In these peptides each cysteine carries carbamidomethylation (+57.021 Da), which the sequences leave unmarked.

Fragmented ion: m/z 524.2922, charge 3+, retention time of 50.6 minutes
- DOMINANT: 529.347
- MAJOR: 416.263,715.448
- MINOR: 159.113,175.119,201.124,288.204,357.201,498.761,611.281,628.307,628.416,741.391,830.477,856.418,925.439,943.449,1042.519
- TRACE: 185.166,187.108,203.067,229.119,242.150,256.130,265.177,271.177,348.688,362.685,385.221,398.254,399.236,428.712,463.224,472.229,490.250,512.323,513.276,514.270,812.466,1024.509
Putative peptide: N[Deamidated]LRENLDSVIQIR (prob. 0.98)
Modified residues: deamidation on N1
Mass error: +4.6 ppm
Explained intensity: 93%
Bond coverage: 10 of 12
Protein match: FK506-binding protein-like (FKBPL, Q9UIM3)
Order taken from the database: N1-L2, E4-N5
Assigned peaks:
175.119  y(1)
288.204  y(2)
416.263  y(3)
529.347  y(4)
265.177  y(4)(2+)
628.416  y(5)
715.448  y(6)
830.477  y(7)
229.119  b(2)
385.221  b(3)
628.307  b(5)
741.391  b(6)
856.418  b(7)
428.712  b(7)(2+)
943.449  b(8)
472.229  b(8)(2+)
1042.519  b(9)
271.177  y(2)-NH3
398.254  y(3)-H2O
399.236  y(3)-NH3
512.323  y(4)-NH3
812.466  y(7)-H2O
611.281  b(5)-NH3
362.685  b(6)-NH3(2+)
925.439  b(8)-H2O
463.224  b(8)-H2O(2+)
1024.509  b(9)-H2O
201.124  a(2)
159.113  internal SV-CO
187.108  internal SV
203.067  internal DS
242.150  internal IQ
513.276  internal LREN

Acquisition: Organism(s): Homo sapiens. Digestion was done with trypsin. Fragmentation type: HCD.